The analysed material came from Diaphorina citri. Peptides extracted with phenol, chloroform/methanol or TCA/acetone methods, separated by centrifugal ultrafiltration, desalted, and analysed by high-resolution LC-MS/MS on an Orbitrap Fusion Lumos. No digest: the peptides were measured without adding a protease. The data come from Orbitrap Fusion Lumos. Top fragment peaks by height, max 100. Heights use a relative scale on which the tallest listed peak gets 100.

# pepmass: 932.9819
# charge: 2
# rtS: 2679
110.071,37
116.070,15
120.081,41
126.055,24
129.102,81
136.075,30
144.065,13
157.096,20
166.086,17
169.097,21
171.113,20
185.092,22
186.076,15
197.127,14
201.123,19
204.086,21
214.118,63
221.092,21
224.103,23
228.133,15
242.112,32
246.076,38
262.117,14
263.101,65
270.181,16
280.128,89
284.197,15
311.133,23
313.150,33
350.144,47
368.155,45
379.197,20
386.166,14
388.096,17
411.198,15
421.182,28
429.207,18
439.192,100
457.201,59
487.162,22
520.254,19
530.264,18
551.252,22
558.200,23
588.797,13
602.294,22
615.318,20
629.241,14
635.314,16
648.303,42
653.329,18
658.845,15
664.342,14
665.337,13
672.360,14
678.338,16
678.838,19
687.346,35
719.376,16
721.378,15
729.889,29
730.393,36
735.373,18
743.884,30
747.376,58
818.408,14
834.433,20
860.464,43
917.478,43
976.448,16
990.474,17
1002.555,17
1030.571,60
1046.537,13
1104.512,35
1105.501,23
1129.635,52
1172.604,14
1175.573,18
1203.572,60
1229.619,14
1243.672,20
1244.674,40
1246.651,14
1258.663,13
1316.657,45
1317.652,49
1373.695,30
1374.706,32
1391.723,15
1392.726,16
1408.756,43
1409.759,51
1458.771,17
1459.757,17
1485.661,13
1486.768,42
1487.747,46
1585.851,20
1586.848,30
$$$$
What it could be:
1. SGPSGAPVGEHQVLGLVNF, 99%
Monoisotopic mass: 1863.9479 Da
Error: +0.7 ppm
Backbone bonds with an ion: 12 of 18
Protein match: Chorion class high-cysteine HCB protein 13-like (LOC103507681, A0A1S3CYF9)
Organism: Diaphorina citri
Assigned peaks:
166.086  y1
280.128  y2
379.197  y3
1408.756  y13
242.112  b3
386.166  b5
457.201  b6
653.329  b8
976.448  b11
1104.512  b12
1203.572  b13
602.294  b13^2
1316.657  b14
658.845  b14^2
1373.695  b15
687.346  b15^2
1486.768  b16
743.884  b16^2
1585.851  b17
262.117  y2-18
263.101  y2-17
1391.723  y13-17
224.103  b3-18
311.133  b4-18
368.155  b5-18
439.192  b6-18
635.314  b8-18
678.338  b15-18^2
678.838  b15-17^2
735.373  b16-17^2
214.118  a3
429.207  a6
1175.573  a13
1458.771  a16
129.102  int VG-28
157.096  int VG
169.097  int AP
171.113  int LG
185.092  int PS
197.127  int PV
228.133  int QV
270.181  int VLG
284.197  int LGL
313.150  int PSGA
520.254  int PVGEH
110.071  imm(H)
120.081  imm(F)
1317.652  b14 13C
1374.706  b15 13C
1392.726  y13-17 13C
1409.759  y13 13C
1586.848  b17 13C